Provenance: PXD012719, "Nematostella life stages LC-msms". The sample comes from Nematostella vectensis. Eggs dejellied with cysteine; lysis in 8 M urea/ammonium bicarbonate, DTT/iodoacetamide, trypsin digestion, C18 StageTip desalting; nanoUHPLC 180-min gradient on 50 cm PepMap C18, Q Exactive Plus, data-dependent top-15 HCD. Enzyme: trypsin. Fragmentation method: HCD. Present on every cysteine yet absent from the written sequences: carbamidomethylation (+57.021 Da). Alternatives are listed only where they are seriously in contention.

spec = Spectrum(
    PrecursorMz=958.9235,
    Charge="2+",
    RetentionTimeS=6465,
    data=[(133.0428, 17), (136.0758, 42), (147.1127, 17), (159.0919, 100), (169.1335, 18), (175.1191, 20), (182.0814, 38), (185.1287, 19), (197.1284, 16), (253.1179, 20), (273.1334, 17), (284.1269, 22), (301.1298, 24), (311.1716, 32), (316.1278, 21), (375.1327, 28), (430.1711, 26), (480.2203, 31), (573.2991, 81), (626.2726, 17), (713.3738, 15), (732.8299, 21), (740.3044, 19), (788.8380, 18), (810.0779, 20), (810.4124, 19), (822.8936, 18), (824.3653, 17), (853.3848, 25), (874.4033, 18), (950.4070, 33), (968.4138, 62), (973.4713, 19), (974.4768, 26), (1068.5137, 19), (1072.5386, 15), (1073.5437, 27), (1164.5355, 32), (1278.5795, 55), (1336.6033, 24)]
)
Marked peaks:
182.0814	y1 +Y
253.1179	y2 +A
740.3044	b6
853.3848	b7 +I
968.4138	b8 +D
1164.5355	b10 +PV
1278.5795	b11 +N
732.8299	b12++ +W
788.8380	b13-NH3++
824.3653	b14-NH3++
950.4070	p-NH3++
169.1335	int(PV-CO)
197.1284	int(PV)
273.1334	int(NW-CO)
301.1298	int(NW)
311.1716	int(PVN)
316.1278	int(WE)
430.1711	int(NWE)
480.2203	int(HNID)
136.0758	Imm-Y
159.0919	Imm-W
Leading candidate: EEMVHNIDPVNWEAAY (almost certain, 99%)
Modifications: none; Elemental formula: C85H121N21O28S; Theoretical neutral mass: 1915.8411 Da; Protein's organism: Nematostella vectensis; Measured neutral mass: 1915.832 Da; Peptide ends: one end was not made by the enzyme